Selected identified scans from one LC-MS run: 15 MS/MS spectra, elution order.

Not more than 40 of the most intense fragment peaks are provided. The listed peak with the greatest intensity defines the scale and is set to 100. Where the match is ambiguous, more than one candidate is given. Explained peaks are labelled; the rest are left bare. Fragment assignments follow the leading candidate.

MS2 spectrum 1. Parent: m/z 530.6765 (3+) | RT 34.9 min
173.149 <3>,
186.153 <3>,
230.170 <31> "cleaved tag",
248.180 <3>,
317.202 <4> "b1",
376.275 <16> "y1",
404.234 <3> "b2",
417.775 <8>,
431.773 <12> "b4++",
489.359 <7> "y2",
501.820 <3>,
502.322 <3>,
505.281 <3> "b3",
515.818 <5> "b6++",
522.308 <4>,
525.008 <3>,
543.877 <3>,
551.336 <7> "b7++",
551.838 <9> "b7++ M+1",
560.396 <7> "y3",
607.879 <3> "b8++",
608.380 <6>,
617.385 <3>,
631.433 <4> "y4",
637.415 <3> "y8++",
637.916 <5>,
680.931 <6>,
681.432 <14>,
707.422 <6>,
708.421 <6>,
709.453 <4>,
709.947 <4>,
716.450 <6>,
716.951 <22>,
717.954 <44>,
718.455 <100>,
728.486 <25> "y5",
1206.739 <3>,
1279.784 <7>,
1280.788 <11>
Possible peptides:
- [+229.1629]-SSTK[+229.1629]PAAIK[+229.1629] - very high

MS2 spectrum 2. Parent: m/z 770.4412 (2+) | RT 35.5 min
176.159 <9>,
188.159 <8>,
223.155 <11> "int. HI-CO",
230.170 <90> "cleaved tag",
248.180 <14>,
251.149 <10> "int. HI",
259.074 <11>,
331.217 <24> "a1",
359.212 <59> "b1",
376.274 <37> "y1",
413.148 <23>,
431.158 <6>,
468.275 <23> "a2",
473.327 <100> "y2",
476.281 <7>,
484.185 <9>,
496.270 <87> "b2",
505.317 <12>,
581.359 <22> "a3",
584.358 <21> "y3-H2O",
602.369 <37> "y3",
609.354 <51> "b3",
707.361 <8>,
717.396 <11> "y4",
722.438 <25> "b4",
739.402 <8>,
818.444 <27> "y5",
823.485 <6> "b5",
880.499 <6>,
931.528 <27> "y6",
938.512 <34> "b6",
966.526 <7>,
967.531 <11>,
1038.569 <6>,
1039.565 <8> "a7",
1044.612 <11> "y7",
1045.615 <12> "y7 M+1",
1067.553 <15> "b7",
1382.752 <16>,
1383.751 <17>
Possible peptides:
- [+229.1629]-EHIITDEPK[+229.1629] - very high

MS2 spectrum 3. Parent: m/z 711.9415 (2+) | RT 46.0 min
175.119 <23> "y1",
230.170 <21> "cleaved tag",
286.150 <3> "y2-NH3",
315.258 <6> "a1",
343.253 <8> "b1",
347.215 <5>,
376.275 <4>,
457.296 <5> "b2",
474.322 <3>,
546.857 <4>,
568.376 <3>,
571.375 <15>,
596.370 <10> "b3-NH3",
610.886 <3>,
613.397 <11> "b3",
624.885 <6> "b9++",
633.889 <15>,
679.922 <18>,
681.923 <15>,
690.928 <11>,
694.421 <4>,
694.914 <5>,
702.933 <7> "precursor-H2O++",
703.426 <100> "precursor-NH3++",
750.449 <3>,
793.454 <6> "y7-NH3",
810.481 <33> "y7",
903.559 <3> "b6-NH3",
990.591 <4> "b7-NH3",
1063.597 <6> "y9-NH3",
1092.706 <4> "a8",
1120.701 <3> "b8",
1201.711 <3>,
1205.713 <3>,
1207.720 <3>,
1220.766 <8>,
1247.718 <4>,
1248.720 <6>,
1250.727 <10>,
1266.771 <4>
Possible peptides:
- [+229.1629]-INRPPLSLQR - very high

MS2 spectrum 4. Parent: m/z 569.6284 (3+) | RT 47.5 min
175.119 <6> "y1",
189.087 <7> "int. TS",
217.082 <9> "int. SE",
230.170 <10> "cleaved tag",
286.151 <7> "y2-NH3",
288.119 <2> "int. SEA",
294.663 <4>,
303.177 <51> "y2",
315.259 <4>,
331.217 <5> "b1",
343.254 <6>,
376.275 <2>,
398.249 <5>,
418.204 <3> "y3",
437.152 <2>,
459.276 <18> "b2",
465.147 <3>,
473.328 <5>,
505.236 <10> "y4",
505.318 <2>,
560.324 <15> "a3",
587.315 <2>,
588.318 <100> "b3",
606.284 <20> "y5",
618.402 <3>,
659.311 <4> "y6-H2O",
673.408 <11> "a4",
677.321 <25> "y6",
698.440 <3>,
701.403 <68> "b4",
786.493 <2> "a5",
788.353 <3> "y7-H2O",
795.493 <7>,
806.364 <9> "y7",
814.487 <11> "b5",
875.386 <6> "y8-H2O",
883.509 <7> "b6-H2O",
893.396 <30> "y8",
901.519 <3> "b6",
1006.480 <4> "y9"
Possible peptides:
- [+229.1629]-TQELISEATSDQR - very high

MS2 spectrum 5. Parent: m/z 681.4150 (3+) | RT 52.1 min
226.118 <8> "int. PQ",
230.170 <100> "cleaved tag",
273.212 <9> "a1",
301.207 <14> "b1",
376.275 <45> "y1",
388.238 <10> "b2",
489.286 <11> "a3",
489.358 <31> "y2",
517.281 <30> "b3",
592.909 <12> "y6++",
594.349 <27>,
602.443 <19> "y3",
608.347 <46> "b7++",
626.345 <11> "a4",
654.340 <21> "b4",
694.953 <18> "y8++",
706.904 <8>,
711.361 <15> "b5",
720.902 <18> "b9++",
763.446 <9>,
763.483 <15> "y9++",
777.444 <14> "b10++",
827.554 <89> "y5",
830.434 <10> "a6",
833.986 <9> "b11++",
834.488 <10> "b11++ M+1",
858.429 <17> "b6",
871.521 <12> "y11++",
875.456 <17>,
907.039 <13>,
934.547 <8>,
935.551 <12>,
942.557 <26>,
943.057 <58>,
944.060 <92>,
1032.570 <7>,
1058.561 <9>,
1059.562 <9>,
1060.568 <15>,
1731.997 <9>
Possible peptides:
- [+229.1629]-ASEHGFK[+229.1629]PQIIK[+229.1629] - very high

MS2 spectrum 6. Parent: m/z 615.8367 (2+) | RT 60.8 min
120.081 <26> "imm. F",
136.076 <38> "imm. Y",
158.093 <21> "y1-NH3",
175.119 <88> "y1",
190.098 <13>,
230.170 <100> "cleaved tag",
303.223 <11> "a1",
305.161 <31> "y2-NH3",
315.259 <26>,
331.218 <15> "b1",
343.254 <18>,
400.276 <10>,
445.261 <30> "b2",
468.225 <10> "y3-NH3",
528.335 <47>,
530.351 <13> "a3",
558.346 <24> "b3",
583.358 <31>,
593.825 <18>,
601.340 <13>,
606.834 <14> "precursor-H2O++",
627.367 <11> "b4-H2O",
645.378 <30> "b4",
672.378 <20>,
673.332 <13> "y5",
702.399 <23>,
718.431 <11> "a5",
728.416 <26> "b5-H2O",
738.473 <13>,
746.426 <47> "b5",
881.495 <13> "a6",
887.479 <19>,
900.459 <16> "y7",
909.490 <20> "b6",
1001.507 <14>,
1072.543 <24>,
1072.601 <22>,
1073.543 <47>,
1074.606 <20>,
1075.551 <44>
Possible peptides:
- [+229.1629]-TNLSTYFR - very high
Likely also present: [+229.1629]-IGQPIMSVR [z=2] - b2 400.276, b3 528.335, y6 702.399, b5 738.473, y8 887.479

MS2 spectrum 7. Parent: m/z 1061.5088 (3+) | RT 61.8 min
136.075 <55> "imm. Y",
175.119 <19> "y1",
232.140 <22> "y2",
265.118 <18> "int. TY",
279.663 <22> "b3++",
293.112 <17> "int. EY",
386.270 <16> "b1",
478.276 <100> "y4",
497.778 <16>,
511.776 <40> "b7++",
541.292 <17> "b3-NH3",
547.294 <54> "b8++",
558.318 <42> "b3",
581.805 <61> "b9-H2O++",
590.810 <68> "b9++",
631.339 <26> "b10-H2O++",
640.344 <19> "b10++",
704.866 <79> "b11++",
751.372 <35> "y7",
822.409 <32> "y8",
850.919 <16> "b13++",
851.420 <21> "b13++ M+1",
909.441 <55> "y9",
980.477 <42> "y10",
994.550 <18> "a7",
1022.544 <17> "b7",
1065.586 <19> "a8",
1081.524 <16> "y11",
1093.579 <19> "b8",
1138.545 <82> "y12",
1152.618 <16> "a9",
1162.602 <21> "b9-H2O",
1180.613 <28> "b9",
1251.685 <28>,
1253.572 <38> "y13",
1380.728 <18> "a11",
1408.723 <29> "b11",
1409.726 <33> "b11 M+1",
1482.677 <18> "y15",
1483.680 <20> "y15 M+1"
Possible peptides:
- [+229.1629]-RGDISTYASVEYETQDGTASAGTDFVGR - very high

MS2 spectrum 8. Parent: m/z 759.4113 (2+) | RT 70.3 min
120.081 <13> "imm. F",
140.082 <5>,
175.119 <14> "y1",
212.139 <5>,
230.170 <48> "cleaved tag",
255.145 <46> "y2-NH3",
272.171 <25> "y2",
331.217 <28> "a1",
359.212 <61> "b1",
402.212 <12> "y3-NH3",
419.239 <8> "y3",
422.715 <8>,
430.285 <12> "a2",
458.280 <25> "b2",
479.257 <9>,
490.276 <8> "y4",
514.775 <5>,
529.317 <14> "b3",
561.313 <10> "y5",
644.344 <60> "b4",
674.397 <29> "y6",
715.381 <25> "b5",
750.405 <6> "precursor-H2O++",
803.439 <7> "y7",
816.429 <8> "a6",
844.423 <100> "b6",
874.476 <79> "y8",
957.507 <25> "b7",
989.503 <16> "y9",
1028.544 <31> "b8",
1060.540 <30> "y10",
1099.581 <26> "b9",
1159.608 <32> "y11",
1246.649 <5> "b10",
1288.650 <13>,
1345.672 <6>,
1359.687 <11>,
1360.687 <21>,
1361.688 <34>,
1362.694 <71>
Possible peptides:
- [+229.1629]-EVADAEIAAFPR - very high

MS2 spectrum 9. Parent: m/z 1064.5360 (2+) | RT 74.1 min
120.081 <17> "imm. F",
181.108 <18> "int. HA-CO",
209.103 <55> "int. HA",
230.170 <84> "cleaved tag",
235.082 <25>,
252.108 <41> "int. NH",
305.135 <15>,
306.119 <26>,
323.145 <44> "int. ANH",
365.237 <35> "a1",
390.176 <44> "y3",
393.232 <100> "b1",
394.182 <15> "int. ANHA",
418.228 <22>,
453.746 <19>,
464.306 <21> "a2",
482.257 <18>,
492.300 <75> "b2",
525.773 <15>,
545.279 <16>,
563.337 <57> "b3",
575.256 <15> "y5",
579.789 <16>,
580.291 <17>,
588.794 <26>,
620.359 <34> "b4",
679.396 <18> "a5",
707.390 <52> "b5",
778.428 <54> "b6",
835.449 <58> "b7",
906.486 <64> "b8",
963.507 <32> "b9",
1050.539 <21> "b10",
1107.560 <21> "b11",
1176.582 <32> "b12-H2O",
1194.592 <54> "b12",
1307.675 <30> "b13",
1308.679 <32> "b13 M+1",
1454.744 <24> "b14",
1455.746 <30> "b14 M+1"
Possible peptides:
- [+229.1629]-YVAGSAGAGSGSLFVANHAY - very high

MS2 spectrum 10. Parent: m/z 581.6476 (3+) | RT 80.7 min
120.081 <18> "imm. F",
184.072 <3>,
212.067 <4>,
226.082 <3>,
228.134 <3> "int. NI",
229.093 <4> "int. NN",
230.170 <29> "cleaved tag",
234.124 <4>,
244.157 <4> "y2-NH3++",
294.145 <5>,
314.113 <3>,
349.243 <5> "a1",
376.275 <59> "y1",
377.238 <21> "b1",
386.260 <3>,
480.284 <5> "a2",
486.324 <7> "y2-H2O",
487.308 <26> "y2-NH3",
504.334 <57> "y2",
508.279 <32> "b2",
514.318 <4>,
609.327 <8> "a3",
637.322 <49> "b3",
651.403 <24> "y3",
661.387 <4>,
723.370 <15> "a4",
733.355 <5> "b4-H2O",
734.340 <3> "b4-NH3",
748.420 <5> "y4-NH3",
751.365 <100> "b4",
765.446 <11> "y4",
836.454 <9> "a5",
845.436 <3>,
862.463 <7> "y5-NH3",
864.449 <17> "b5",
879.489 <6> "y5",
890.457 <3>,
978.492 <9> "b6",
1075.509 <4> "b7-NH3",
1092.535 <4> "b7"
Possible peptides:
- [+229.1629]-FMENINNFQK[+229.1629] - very high

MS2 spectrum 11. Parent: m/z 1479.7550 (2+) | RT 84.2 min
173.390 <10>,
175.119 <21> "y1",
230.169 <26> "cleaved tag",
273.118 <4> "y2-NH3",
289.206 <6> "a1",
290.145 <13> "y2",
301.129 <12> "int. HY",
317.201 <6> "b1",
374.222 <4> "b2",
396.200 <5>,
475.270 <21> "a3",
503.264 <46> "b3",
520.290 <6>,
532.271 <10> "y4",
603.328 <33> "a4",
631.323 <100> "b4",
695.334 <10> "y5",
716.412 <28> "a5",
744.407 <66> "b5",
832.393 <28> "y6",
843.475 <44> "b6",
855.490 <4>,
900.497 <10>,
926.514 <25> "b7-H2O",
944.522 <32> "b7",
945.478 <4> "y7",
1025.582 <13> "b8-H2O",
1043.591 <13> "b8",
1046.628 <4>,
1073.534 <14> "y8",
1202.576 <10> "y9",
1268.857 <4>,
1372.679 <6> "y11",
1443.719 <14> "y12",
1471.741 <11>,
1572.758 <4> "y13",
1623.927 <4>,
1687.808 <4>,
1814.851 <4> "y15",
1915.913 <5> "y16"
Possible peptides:
- [+229.1629]-SGEQIVTVTQNEAGLEQIHYLEDR - very high

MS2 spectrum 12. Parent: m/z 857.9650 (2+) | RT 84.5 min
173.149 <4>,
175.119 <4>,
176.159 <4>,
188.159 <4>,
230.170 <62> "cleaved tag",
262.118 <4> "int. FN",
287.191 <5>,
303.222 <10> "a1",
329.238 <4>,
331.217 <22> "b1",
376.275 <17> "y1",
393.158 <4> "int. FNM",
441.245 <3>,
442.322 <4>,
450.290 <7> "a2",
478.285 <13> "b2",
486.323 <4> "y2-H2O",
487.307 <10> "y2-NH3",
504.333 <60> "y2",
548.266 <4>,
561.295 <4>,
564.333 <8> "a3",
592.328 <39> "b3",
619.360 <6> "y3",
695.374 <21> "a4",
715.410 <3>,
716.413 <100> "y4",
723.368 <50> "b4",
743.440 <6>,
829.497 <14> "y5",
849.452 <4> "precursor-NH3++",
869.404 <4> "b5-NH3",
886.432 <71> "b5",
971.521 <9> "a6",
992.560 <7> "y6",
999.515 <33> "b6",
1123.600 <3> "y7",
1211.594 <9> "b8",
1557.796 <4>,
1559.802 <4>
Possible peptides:
- [+229.1629]-TFNMYIPDQK[+229.1629] - very high

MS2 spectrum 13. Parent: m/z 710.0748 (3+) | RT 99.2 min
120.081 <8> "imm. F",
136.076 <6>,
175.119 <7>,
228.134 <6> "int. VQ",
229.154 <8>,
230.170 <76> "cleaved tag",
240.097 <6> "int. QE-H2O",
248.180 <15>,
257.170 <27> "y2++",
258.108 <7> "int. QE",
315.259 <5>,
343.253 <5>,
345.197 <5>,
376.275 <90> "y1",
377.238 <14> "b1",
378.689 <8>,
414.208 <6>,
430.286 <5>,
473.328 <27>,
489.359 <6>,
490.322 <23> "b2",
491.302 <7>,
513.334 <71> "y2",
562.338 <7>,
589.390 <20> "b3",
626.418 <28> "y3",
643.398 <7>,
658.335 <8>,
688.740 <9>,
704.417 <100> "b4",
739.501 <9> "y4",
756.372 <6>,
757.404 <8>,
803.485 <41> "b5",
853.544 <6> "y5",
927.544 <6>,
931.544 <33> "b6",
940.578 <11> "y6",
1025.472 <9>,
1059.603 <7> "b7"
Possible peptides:
- [+229.1629]-FIVDVQQESNLLHK[+229.1629] - very high

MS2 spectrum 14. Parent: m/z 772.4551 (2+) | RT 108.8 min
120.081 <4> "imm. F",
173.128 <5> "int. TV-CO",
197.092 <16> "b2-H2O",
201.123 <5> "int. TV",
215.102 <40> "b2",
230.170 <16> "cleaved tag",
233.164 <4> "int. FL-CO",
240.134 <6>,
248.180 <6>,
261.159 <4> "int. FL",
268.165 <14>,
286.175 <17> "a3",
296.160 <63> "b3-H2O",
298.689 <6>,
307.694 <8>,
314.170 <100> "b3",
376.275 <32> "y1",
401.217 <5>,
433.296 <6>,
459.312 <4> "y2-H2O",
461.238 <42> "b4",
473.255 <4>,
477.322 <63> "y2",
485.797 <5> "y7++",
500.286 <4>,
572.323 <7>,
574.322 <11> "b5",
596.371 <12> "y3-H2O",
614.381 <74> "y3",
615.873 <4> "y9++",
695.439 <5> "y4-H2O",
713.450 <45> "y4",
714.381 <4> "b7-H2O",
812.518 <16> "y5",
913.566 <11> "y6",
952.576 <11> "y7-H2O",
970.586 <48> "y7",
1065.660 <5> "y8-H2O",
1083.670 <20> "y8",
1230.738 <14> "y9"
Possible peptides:
- [+42.0106]-ATVFLGTVVHTK[+229.1629] - very high

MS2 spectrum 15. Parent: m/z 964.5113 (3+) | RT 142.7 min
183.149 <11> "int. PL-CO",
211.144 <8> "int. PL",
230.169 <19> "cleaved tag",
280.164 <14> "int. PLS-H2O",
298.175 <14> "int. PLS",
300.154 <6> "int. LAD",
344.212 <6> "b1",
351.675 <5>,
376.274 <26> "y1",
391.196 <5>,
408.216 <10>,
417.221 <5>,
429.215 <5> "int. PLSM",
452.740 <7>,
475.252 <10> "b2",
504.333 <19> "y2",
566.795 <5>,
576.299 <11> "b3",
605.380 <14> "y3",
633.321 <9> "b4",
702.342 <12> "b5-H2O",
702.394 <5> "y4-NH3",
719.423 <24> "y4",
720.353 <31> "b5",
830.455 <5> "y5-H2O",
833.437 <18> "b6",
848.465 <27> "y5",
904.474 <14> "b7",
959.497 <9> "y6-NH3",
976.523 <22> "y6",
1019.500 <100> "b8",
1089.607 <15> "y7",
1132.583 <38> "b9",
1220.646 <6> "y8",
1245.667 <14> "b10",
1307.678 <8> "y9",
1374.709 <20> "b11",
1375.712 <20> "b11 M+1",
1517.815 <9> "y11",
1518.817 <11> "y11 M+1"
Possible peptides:
- [+229.1629]-NMTGSLADLIEPLSMLQENTQK[+229.1629] - very high

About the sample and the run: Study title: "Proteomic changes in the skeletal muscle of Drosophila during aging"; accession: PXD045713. The sample was taken from Drosophila melanogaster. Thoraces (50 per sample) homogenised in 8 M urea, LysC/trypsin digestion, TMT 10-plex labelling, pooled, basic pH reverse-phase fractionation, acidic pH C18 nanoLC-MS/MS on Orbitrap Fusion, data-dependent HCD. Conditions of this sample: run type: fraction series; strain: w1118; material: thorax (skeletal muscle), male; mixed conditions: age 1 week and 8 weeks; fraction: 3. The proteins had been digested by trypsin. Note that the data were acquired on Orbitrap Fusion with HCD fragmentation.